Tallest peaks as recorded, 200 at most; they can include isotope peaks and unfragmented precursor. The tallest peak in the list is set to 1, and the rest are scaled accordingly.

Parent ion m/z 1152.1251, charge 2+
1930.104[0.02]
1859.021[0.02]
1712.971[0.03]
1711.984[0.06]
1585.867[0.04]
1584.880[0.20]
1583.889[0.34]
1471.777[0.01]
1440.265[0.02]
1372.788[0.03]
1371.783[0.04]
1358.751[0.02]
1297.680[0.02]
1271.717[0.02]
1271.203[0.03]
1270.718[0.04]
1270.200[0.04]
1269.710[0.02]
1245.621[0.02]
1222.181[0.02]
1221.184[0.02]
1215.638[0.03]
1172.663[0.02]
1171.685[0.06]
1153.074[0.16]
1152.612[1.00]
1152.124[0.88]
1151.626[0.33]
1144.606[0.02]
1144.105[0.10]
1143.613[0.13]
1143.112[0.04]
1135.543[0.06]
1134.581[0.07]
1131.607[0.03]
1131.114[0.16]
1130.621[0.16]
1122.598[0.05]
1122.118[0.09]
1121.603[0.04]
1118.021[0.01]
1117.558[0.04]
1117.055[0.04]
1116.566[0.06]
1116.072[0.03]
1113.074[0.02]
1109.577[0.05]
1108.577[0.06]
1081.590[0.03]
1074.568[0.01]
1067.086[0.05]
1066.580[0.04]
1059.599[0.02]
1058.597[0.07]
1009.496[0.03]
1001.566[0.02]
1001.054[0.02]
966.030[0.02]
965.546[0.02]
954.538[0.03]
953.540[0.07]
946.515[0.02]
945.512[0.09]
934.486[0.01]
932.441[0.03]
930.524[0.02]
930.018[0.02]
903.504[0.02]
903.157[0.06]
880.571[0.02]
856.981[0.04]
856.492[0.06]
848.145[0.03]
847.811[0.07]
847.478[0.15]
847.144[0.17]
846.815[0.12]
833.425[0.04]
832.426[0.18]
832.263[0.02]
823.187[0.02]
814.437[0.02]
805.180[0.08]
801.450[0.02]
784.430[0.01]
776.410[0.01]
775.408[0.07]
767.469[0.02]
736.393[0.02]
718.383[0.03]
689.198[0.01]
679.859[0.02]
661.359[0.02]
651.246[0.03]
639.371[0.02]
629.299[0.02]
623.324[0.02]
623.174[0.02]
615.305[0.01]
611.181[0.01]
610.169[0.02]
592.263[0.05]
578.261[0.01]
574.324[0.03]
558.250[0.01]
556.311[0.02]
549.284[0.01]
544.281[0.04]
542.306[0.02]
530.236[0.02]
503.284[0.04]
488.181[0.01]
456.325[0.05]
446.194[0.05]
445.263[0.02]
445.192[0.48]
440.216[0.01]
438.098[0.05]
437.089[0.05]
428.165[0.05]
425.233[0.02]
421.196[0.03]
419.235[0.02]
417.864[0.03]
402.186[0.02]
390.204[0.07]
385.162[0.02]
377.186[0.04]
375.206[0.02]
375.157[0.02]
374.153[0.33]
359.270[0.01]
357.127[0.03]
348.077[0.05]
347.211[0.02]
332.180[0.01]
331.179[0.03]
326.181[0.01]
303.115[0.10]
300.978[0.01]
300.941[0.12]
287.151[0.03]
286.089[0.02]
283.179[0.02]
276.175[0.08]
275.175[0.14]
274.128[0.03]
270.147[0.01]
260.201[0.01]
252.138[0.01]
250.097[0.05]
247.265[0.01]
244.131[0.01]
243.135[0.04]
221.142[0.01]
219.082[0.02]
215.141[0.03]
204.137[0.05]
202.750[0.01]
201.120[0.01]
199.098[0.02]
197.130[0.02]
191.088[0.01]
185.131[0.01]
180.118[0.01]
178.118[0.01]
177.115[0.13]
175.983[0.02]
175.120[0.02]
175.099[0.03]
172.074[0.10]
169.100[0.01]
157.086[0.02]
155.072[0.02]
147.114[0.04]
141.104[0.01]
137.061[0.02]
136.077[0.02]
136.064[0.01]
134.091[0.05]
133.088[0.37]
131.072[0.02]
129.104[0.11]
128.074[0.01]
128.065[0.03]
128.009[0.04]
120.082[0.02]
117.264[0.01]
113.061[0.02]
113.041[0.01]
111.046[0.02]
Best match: [Carbamyl]-QMAAFKPDTVILLGGGSALDAGK
Confidence in the match: highly likely
Monoisotopic mass: 2302.1991 Da | Explained intensity: 46% | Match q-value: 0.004 | Residues whose order the peaks leave open: P7-D8, T9-V10
What each peak is: y1 = 147.11, y2 = 204.14, y3 = 275.18, y4 = 390.20, y5 = 503.28, y6 = 574.32, y7 = 661.36, y8 = 718.38, y9 = 775.41, y10 = 832.43, y11 = 945.51, y12 = 1058.60, y13 = 1171.69, y15 = 1371.78, y17 = 1583.89, y18 = 1711.98, y18^2+ = 856.49, y19 = 1859.02, y19^2+ = 930.02, y20 = 1930.10, y20^2+ = 965.55, y21^2+ = 1001.05, y22^2+ = 1066.58, b1 = 172.07, b2 = 303.12, b3 = 374.15, b4 = 445.19, b5 = 592.26, b8 = 932.44, b11 = 1245.62, b11^2+ = 623.32, b12 = 1358.75, b12^2+ = 679.86, y1-18 = 129.10, y6-18 = 556.31, y18-18^2+ = 847.48, b2-17 = 286.09, b3-17 = 357.13, b4-17 = 428.17, b15-18^2+ = 784.43, prec-18^2+ = 1143.11, prec-17^2+ = 1143.61, prec^2+ = 1152.12, internal AL = 185.13, internal MAA = 274.13, internal FK = 276.18, internal AFK = 347.21, internal MAAF = 421.20, Imm-F = 120.08, b3 iso1 = 375.16, b4 iso1 = 446.19, y9 iso1 = 776.41, y10 iso1 = 833.43, y19^2+ iso1 = 930.52, y11 iso1 = 946.52, y12 iso1 = 1059.60, y22^2+ iso1 = 1067.09, prec-17^2+ iso1 = 1144.11, prec-17^2+ iso2 = 1144.61, y15 iso1 = 1372.79, y17 iso1 = 1584.88

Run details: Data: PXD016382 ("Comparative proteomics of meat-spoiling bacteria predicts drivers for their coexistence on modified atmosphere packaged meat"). Conditions of this sample: material: bacterial cells; medium: meat simulation medium; time: exponential growth phase. Cleaved with trypsin. Instrument used: Q Exactive HF-X. Fragmentation used: HCD.